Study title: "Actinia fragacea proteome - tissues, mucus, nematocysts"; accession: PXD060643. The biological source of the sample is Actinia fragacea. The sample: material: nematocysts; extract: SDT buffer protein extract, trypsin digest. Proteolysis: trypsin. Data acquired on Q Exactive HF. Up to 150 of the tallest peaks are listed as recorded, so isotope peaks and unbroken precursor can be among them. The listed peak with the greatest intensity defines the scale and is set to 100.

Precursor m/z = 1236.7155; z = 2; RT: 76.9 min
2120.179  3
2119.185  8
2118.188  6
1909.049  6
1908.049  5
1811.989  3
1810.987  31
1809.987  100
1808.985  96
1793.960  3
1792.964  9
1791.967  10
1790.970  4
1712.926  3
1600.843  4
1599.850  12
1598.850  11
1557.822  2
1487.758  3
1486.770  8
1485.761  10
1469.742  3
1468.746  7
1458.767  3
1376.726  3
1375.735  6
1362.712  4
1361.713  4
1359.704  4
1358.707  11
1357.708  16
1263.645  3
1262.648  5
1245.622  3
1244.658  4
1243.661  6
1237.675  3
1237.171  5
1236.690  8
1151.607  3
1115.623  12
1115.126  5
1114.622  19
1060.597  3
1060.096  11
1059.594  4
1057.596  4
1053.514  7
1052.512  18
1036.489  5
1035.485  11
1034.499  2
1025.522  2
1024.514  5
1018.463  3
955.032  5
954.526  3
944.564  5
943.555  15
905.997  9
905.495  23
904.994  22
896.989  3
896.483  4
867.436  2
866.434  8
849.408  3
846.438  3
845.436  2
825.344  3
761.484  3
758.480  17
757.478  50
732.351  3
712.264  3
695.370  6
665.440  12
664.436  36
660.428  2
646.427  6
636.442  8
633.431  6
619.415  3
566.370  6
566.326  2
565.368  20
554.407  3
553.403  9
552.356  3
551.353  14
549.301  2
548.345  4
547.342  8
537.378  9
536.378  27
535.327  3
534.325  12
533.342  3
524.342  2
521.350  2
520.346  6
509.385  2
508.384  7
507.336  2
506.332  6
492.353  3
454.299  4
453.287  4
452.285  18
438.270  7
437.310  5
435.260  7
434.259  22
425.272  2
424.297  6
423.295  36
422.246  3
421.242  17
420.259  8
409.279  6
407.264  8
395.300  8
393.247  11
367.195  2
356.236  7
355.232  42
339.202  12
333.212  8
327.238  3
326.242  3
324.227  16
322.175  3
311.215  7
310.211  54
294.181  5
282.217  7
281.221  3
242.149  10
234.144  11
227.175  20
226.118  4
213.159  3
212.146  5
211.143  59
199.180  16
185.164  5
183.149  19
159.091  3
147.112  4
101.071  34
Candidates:
  LLQPLVPILQNEGNWPLLTVSK (firm, 99%)
PTMs: none
Calculated mass: 2471.4152 Da
Error: +0.5 ppm
Cleavages seen: 20 of 21
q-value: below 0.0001
Protein match: Coatomer subunit alpha (LOC116294130, A0A6P8HXX5)
Measured neutral mass: 2471.416 Da
Residues the ladder does not order: none
Annotated peaks:
m/z 101.07: imm Q
m/z 147.11: y1
m/z 159.09: imm W
m/z 183.15: int. PL-28
m/z 185.16: int. LV-28
m/z 199.18: a2
m/z 211.14: int. PL
m/z 212.15: int. PL+i
m/z 213.16: int. LV
m/z 226.12: int. QP
m/z 227.18: b2
m/z 234.14: y2
m/z 242.15: int. LQ
m/z 310.21: int. PLV
m/z 311.22: int. PLV+i
m/z 324.23: int. PIL
m/z 327.24: a3
m/z 333.21: y3
m/z 339.20: int. LQP
m/z 355.23: b3
m/z 356.24: b3+i
m/z 407.26: int. PLVP
m/z 423.30: int. LVPI
m/z 424.30: int. LVPI+i
m/z 425.27: int. PLLT
m/z 434.26: y4
m/z 435.26: y4+i
m/z 438.27: int. QPLV
m/z 452.29: b4
m/z 453.29: b4+i
m/z 520.35: int. PLVPI
m/z 521.35: int. PLVPI+i
m/z 524.34: int. PLLTV
m/z 547.34: y5
m/z 548.35: y5+i
m/z 565.37: b5
m/z 566.33: int. PILQN
m/z 566.37: b5+i
m/z 633.43: int. PLVPIL
m/z 636.44: a6
m/z 646.43: b6-18
m/z 660.43: y6
m/z 664.44: b6
m/z 665.44: b6+i
m/z 695.37: int. PILQNE
m/z 757.48: y7
m/z 758.48: y7+i
m/z 761.48: b7
m/z 896.48: y16-17^2
m/z 896.99: y16-17^2+i
m/z 904.99: y16^2
m/z 905.50: y16^2+i
m/z 906.00: y16^2+2i
m/z 943.56: y8
m/z 944.56: y8+i
m/z 954.53: y17^2
m/z 955.03: y17^2+i
m/z 1057.60: y9
m/z 1059.59: y19^2
m/z 1060.10: y19^2+i
m/z 1060.60: y19^2+2i
m/z 1114.62: y10
m/z 1115.62: y10+i
m/z 1243.66: y11
m/z 1244.66: y11+i
m/z 1357.71: y12
m/z 1358.71: y12+i
m/z 1359.70: y12+2i
m/z 1468.75: y13-17
m/z 1469.74: y13-17+i
m/z 1485.76: y13
m/z 1486.77: y13+i
m/z 1598.85: y14
m/z 1599.85: y14+i
m/z 1600.84: y14+2i
m/z 1790.97: y16-18
m/z 1791.97: y16-17
m/z 1792.96: y16-17+i
m/z 1793.96: y16-17+2i
m/z 1808.99: y16
m/z 1809.99: y16+i
m/z 1810.99: y16+2i
m/z 1811.99: y16+3i
m/z 1908.05: y17
m/z 1909.05: y17+i
m/z 2118.19: y19
m/z 2119.19: y19+i
m/z 2120.18: y19+2i